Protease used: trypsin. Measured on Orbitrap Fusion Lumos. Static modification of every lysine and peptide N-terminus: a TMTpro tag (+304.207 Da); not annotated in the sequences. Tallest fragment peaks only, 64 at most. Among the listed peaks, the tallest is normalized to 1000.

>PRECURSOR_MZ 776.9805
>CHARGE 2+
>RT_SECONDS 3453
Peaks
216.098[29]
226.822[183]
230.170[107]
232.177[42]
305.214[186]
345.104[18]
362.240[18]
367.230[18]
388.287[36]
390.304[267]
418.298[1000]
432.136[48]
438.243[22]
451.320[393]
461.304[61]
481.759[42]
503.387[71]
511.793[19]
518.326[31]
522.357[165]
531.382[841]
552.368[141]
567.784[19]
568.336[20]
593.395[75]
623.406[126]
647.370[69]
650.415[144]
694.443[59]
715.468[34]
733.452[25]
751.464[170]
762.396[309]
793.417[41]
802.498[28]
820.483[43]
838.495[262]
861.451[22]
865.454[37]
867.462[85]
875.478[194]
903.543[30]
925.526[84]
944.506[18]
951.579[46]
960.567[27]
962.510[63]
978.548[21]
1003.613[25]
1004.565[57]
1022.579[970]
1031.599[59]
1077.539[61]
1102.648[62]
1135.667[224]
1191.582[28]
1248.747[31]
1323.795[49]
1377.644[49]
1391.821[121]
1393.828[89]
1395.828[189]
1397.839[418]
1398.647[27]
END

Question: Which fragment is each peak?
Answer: y1+ +K = 451.320; y2+ +A = 522.357; y3+ +A = 593.395; y4+ +G = 650.415; y5+ +T = 751.464; y6+ +S = 838.495; y7+ +S = 925.526; y8+ +P = 1022.579; y8++ = 511.793; y9+ +I = 1135.667; y9++ = 568.336; b1+ +I = 418.298; b2+ +I = 531.382; b4+ +PS = 715.468; b5+ +S = 802.498; b6+ +T = 903.543; b7+ +G = 960.567; b8+ +A = 1031.599; b9+ +A = 1102.648; y5-H2O+ = 733.452; y5-H2O++ = 367.230; y6-H2O+ = 820.483; y8-H2O+ = 1004.565; a1+ = 390.304; a2+ = 503.387; a8+ = 1003.613; intact tag = 305.214

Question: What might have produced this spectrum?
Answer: IIPSSTGAAK (confidence 0.99)

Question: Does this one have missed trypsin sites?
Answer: No.

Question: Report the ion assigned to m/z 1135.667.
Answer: m/z 1135.667 corresponds to y9+, i.e. the last 9 residues (IPSSTGAAK), charge 1+.

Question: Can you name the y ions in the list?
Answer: y1, y2, y3, y4, y5, y6, y7, y8 and y9.